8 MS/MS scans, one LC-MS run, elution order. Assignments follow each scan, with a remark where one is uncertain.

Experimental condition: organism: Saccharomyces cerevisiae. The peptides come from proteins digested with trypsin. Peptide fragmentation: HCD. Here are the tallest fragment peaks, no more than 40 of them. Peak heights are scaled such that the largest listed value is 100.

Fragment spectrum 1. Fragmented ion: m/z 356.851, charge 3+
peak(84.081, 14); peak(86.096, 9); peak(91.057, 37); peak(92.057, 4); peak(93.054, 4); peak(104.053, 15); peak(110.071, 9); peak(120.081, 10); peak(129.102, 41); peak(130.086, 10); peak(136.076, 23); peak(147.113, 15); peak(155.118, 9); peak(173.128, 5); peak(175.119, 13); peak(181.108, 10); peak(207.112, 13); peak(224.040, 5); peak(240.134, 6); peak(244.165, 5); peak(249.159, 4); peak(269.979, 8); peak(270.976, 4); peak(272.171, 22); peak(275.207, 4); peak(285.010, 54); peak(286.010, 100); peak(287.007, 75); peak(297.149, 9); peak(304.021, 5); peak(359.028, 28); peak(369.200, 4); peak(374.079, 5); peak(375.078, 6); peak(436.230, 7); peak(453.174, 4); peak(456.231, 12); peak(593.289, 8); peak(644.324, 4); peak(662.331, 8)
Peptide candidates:
* MFKEEEKK [90%]
Ions assigned:
- 84.081: imm(K-NH3)
- 104.053: imm(M)
- 120.081: imm(F)
- 129.102: y1-H2O
- 130.086: y1-NH3
- 147.113: y1
- 275.207: y2
- 644.324: y5-H2O
- 662.331: y5

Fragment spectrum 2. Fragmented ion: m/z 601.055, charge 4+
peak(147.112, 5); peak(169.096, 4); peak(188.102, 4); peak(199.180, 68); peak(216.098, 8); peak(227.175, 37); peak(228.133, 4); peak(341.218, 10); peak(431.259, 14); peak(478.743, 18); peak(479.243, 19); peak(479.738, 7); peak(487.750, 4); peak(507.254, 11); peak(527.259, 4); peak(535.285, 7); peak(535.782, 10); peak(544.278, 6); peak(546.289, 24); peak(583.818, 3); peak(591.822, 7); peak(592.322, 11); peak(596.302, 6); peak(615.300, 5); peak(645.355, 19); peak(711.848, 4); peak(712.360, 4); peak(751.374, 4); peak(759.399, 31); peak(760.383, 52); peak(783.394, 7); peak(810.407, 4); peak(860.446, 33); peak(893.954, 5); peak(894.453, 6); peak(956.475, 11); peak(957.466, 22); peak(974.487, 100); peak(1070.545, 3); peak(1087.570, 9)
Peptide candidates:
* LEDSVAPAVPTETIKEDSDEKK [90%]
Ions assigned:
- 147.112: y1
- 507.254: y13+++
- 546.289: y9++
- 596.302: y16+++
- 615.300: b6
- 711.848: y12++
- 712.360: b7
- 751.374: y13-H2O++
- 760.383: y13++
- 783.394: b8
- 893.954: y16++
- 894.453: y16++ isotope

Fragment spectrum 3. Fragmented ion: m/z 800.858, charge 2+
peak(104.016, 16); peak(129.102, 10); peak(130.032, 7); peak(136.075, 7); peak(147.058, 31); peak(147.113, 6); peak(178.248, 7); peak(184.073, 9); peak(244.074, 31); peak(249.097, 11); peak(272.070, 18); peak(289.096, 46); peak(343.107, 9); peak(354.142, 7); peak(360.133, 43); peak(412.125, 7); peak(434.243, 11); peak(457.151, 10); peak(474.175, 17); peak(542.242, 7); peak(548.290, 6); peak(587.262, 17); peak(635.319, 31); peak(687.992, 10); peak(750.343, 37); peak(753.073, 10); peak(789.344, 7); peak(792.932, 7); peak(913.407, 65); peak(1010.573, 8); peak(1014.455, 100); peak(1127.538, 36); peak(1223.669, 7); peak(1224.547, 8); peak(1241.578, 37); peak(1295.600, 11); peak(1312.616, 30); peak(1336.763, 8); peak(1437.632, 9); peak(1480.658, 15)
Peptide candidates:
* C[+71.0371]NANLTYDSNC[+71.0371]LK [90%]
Ions assigned:
- 129.102: y1-H2O
- 136.075: imm(Y)
- 147.058: a1
- 147.113: y1
- 272.070: b2-NH3
- 289.096: b2
- 343.107: b3-NH3
- 360.133: b3
- 434.243: y3
- 457.151: b4-NH3
- 474.175: b4
- 548.290: y4
- 587.262: b5
- 635.319: y5
- 750.343: y6
- 913.407: y7
- 1014.455: y8
- 1127.538: y9
- 1224.547: y10-NH3
- 1241.578: y10
- 1295.600: y11-NH3
- 1312.616: y11

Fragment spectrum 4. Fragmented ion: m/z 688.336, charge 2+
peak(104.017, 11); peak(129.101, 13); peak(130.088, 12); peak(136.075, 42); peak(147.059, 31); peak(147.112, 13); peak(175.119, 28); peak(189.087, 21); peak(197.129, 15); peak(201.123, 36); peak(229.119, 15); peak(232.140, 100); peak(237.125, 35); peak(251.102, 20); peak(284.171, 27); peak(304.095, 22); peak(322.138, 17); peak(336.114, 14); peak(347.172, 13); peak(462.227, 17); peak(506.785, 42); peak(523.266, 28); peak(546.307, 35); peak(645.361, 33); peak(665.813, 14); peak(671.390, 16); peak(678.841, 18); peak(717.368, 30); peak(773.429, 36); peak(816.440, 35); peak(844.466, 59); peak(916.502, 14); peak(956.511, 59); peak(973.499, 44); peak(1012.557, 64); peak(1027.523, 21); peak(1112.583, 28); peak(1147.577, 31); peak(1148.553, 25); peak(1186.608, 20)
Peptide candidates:
* DIC[+71.0371]EAQVNSLGR [90%]
Ions assigned:
- 175.119: y1
- 201.123: a2
- 229.119: b2
- 232.140: y2
- 546.307: y5
- 645.361: y6
- 773.429: y7
- 844.466: y8
- 973.499: y9

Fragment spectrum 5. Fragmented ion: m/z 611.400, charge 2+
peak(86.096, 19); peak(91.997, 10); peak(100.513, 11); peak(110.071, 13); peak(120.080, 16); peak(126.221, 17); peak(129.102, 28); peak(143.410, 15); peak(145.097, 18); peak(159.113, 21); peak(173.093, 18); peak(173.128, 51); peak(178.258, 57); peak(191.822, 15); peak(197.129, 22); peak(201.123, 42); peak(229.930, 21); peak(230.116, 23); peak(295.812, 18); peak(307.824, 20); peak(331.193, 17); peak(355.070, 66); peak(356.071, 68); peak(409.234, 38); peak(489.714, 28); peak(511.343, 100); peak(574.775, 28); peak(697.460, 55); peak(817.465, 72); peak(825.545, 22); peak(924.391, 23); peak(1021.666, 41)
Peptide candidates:
* TVPVKPLQLVK [90%]
Ions assigned:
- 86.096: imm(L/I)
- 129.102: y1-H2O
- 173.128: a2
- 201.123: b2
- 511.343: y9++
- 697.460: y6
- 825.545: y7
- 1021.666: y9

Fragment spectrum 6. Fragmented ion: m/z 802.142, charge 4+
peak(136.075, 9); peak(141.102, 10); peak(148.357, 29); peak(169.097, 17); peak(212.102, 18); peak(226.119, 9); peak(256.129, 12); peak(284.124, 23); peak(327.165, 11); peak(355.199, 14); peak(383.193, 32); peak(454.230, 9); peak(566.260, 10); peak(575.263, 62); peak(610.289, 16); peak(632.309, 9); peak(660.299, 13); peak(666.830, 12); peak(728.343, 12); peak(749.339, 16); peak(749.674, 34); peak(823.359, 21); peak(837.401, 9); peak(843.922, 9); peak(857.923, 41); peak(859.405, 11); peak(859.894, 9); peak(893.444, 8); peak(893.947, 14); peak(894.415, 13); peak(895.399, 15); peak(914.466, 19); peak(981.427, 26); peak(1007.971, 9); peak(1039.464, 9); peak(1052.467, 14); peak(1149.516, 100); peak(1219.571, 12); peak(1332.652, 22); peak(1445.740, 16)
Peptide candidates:
* ASAPGEVPQIAVSNHGDEAIIPASAYSDSSHK [60%]
Ions assigned:
- 136.075: imm(Y)
- 212.102: b3-H2O
- 226.119: int APG
- 256.129: int SAP
- 284.124: int PGE
- 327.165: b4
- 383.193: int PGEV
- 454.230: int EVPQ
- 566.260: y11-H2O++
- 575.263: y11++
- 660.299: y6
- 823.359: y7
- 837.401: b9
- 981.427: y9
- 1052.467: y10
- 1149.516: y11

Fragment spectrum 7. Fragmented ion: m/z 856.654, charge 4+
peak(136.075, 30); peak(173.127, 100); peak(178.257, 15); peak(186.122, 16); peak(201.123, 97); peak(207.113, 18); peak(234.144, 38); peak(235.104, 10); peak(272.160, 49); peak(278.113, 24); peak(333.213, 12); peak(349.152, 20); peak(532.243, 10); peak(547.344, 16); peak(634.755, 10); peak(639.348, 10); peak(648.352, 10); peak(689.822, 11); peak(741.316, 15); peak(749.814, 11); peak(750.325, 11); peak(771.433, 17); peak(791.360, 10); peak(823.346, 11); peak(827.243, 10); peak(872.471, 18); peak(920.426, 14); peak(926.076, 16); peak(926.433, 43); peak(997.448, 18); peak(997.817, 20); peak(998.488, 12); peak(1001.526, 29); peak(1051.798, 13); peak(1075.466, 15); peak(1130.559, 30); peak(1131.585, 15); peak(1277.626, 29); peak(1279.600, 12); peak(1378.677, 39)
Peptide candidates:
* SLAYNVSNDYSHHDIESITFEETSHTIVSK [90%]
Ions assigned:
- 136.075: imm(Y)
- 173.127: a2
- 201.123: b2
- 234.144: y2
- 272.160: b3
- 278.113: int YN
- 333.213: y3
- 349.152: int AYN
- 532.243: b5-NH3
- 547.344: y5
- 771.433: y7
- 872.471: y8
- 926.076: y24+++
- 1001.526: y9
- 1130.559: y10
- 1277.626: y11
- 1279.600: y22-NH3++
- 1378.677: y12

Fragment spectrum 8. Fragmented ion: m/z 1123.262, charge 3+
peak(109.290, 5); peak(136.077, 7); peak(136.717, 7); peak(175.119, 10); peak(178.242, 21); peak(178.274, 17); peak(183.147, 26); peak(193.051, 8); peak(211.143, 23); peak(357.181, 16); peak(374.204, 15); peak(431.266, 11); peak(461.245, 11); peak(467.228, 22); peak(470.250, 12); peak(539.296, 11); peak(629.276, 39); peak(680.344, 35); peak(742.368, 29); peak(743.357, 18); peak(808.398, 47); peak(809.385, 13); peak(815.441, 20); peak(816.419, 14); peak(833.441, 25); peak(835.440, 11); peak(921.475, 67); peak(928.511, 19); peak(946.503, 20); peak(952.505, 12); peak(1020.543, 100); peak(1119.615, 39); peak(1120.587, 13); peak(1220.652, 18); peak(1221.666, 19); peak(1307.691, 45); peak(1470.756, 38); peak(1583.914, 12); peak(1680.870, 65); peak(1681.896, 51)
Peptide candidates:
* YLSILNELPVTSEDLPIYSTVVLQNVYER [90%]
Ions assigned:
- 136.077: imm(Y)
- 175.119: y1
- 183.147: int LP-CO
- 211.143: int LP
- 374.204: int PIY
- 461.245: y7++
- 467.228: y3
- 629.276: int PVTSED
- 680.344: y5
- 808.398: y6
- 815.441: b7-H2O
- 816.419: b7-NH3
- 833.441: b7
- 921.475: y7
- 928.511: b8-H2O
- 946.503: y16-NH3++
- 1020.543: y8
- 1119.615: y9
- 1220.652: y10
- 1221.666: y10 isotope
- 1307.691: y11
- 1470.756: y12
- 1680.870: y14